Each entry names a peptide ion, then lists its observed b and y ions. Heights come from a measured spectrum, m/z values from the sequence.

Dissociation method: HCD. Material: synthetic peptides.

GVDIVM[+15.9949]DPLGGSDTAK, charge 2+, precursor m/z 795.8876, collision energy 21
1107.499 : 1000 = y11
845.436 : 990 = y9
385.208 : 970 = b4
484.277 : 710 = b5
960.463 : 650 = y10
1206.567 : 650 = y12
272.124 : 590 = b3
717.843 : 480 = y14++
635.299 : 470 = y7
746.339 : 460 = b7
631.312 : 400 = b6
603.787 : 380 = y12++
660.329 : 370 = y13++
578.278 : 180 = y6
956.476 : 180 = b9
147.113 : 130 = y1
218.150 : 100 = y2
319.198 : 100 = y3
434.225 : 100 = y4
521.257 : 90 = y5
554.253 : 90 = y11++
157.097 : 70 = b2
1013.497 : 70 = b10
748.384 : 50 = y8
1319.651 : 50 = y13
1444.662 : 50 = b15
1434.678 : 40 = y14
1070.519 : 30 = b11
1157.551 : 30 = b12
1373.625 : 30 = b14
767.377 : 20 = y15++
843.392 : 20 = b8
1272.578 : 20 = b13

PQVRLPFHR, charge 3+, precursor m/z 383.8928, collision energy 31
526.809 : 1000 = y8++
175.119 : 450 = y1
462.780 : 410 = y7++
556.299 : 330 = y4
241.148 : 110 = b4++
459.246 : 110 = y3
669.383 : 110 = y5
312.178 : 100 = y2
226.119 : 70 = b2
481.288 : 60 = b4
413.246 : 50 = y6++
594.372 : 50 = b5
278.653 : 40 = y4++
488.280 : 40 = b8++
838.493 : 40 = b7
297.690 : 20 = b5++
325.187 : 20 = b3
335.195 : 20 = y5++

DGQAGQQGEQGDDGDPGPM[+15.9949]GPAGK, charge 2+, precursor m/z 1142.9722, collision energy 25
827.408 : 1000 = y9
1458.536 : 320 = b15
999.456 : 250 = y11
1286.532 : 250 = y14
1114.483 : 200 = y12
992.919 : 190 = y21++
957.400 : 170 = y20++
429.246 : 150 = y5
685.290 : 150 = b7
1600.654 : 140 = y17
1171.461 : 120 = b12
673.334 : 110 = y7
871.354 : 100 = b9
557.231 : 90 = b6
942.435 : 80 = y10
1414.590 : 80 = y15
372.151 : 40 = b4
864.860 : 40 = y18++
1085.459 : 40 = y23++
1728.713 : 40 = y18
204.134 : 30 = y2
372.224 : 30 = y4
928.889 : 30 = y19++
1343.509 : 30 = b14
301.114 : 20 = b3

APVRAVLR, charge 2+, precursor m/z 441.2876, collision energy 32
175.119 : 1000 = y1
707.456 : 571 = b7
458.309 : 428 = y4
594.372 : 428 = b6
405.769 : 286 = y7++
169.097 : 143 = b2

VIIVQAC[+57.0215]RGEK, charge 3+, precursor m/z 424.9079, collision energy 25
530.782 : 1000 = y9++
474.240 : 230 = y8++
587.324 : 200 = y10++
213.160 : 150 = b2
424.706 : 110 = y7++
848.404 : 110 = y7
720.346 : 60 = y6
947.473 : 30 = y8
147.113 : 20 = y1
649.309 : 20 = y5

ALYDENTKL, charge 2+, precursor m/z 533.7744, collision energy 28
882.420 : 1000 = y7
719.357 : 330 = y6
185.128 : 250 = b2
441.714 : 140 = y7++
604.330 : 130 = y5
132.102 : 70 = y1
260.197 : 50 = y2
475.287 : 50 = y4
498.256 : 40 = y8++
361.245 : 30 = y3
995.504 : 30 = y8
807.352 : 20 = b7
935.447 : 20 = b8
348.192 : 10 = b3